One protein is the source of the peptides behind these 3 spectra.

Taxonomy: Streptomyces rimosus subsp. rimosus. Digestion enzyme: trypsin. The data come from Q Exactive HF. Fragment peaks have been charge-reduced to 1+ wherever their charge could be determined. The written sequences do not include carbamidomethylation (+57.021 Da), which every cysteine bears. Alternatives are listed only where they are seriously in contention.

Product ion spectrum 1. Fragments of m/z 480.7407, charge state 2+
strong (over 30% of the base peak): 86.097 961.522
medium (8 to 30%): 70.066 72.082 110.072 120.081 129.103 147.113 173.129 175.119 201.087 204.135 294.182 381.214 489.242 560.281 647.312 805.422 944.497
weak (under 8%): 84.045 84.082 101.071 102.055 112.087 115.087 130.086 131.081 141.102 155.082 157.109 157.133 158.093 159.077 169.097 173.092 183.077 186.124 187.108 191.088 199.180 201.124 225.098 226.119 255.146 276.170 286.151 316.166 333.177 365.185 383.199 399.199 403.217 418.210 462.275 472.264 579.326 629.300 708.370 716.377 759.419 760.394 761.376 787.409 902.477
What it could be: {"EALSAANER": "99%"}
Peak identities: imm E-18 84.045; imm L/I 86.097; a1 102.055; imm R-17 112.087; y1-18 157.109; y1-17 158.093; a2 173.092; y1 175.119; b2-18 183.077; b2 201.087; y2-18 286.151; y3 418.210; y4 489.242; y5 560.281; y6-18 629.300; y6 647.312; y7 760.394

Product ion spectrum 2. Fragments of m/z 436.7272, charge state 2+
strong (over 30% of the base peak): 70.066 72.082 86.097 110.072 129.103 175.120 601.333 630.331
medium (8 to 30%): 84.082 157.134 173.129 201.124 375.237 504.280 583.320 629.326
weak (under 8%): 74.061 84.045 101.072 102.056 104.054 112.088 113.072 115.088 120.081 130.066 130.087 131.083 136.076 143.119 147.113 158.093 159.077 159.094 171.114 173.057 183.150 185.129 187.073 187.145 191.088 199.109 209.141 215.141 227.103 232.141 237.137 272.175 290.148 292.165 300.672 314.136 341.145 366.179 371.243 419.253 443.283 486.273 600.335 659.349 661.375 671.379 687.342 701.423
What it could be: {"GDVPESLR": "98%"}
Peak identities: imm P 70.066; imm V 72.082; imm E-18 84.045; imm L/I 86.097; imm E 102.056; imm R-17 112.088; y1-17 158.093; b2 173.057; int. SL-28 173.129; y1 175.120; int. PE-28 199.109; int. SL 201.124; int. PE 227.103; y5-18^2 292.165; int. PES 314.136; y3 375.237; y4-18 486.273; y4 504.280; y5-18 583.320; y5 601.333

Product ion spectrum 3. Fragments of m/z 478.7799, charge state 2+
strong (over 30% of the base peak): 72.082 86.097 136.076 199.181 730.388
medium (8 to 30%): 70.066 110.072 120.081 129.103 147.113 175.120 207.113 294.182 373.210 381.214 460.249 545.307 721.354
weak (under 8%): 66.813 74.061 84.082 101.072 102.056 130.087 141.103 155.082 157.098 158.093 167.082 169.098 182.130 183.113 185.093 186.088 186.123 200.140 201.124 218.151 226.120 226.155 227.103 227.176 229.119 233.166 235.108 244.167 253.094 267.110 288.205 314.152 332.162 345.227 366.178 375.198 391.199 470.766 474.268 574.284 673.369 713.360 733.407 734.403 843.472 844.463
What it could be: {"LIGQAEAVR": "99%"}
Peak identities: imm V 72.082; imm L/I 86.097; imm Q 101.072; imm E 102.056; y1-17 158.093; y1 175.120; int. GQ 186.088; a2 199.181; b2 227.176; y3 345.227; y4 474.268; y5 545.307; y6 673.369; y7-17 713.360; y7 730.388; y8 843.472

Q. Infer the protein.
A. Chaperone protein ClpB (clpB, A0ABY3Z426).

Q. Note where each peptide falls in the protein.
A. EALSAANER (11-19), GDVPESLR (227-234), LIGQAEAVR (579-587).

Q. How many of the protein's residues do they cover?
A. 3% of the sequence (26 out of 879 residues).